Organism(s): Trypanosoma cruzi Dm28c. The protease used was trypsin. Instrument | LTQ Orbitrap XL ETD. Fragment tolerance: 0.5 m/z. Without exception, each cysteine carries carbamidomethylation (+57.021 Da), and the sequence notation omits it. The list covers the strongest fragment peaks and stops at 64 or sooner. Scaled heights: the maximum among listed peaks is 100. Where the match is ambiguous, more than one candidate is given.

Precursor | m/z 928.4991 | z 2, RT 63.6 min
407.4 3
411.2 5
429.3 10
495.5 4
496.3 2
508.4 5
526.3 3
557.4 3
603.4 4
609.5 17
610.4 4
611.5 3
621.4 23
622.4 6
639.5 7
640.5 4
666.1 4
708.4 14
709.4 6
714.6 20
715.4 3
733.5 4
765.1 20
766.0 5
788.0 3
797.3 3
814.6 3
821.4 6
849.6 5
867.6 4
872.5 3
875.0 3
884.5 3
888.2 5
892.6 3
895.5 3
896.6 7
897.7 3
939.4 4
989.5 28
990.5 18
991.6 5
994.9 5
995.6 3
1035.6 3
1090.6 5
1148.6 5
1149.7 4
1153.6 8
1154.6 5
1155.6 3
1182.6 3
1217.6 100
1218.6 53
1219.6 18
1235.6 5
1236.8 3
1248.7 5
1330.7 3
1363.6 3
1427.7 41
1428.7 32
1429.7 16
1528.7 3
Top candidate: LTITPIPMPALSPTM(+15.99)EK
Match probability: 99%
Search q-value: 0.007; Source protein: dihydrolipoyllysine-residue acetyltransferase (TCDM_04768, V5BFP9); Residues whose order the peaks leave open: L1-I3, P7-M8, P13-K17
Matched peaks:
* 708.4 = y6
* 821.4 = y7
* 892.6 = y8
* 989.5 = y9
* 495.5 = y9 2+
* 1217.6 = y11
* 609.5 = y11 2+
* 1330.7 = y12
* 1427.7 = y13
* 714.6 = y13 2+
* 1528.7 = y14
* 765.1 = y14 2+
* 429.3 = b4
* 526.3 = b5
* 639.5 = b6
* 867.6 = b8
* 1035.6 = b10
* 1148.6 = b11
* 1235.6 = b12
* 411.2 = b4-H2O
* 508.4 = b5-H2O
* 849.6 = b8-H2O
* 621.4 = b6-H2O or y5
* 640.5 = b6 M+1
* 709.4 = y6 M+1
* 990.5 = y9 M+1
* 1149.7 = b11 M+1
* 1218.6 = y11 M+1
* 1236.8 = b12 M+1
* 1428.7 = y13 M+1